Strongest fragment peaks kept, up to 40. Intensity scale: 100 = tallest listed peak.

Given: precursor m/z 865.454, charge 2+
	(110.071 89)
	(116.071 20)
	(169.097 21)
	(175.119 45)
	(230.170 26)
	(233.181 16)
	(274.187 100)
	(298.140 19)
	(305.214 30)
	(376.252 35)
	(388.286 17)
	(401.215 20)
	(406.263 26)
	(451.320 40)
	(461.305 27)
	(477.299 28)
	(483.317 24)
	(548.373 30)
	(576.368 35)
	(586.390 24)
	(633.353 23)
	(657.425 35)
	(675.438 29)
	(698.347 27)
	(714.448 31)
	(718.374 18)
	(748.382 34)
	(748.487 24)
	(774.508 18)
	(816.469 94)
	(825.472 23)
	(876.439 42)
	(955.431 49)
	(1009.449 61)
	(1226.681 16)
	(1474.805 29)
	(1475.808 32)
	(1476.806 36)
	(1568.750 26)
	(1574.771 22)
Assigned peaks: 274.19 is y2, 816.47 is precursor-H3PO4(2+), 175.12 is y1, 576.37 is b3, 657.43 is b4-H2O, 548.37 is a3, 305.21 is cleaved tag, 675.44 is b4, 477.30 is b2, 406.26 is b1, 718.37 is y6, 774.51 is b5, 1226.68 is b9
Plausible peptides:
1. [TMTpro]-TAVVVGT[Phospho]ITDDVR [95%]
Modified residues: a TMTpro tag on the N-terminus and phosphorylation on T7
Backbone bonds with an ion: 9 of 12
From protein: Large ribosomal subunit protein eL18 (RPL18, Q07020)
Protein's organism: Homo sapiens
Observed mass: 1728.893 Da
Residues whose order the peaks leave open: G6-T7, I8-T9

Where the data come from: The specimen is from Homo sapiens. Conditions of this sample: strain: HEC-50B; material: cells; time: 12 days culture; extract: phosphopeptides (Fe-NTA enrichment); mixed conditions: wild type and MAPK14 knockout, 2D monolayer and 3D spheroid; fraction: 2. The protease here was trypsin. Note that the data were acquired on Orbitrap Exploris 480 with HCD fragmentation.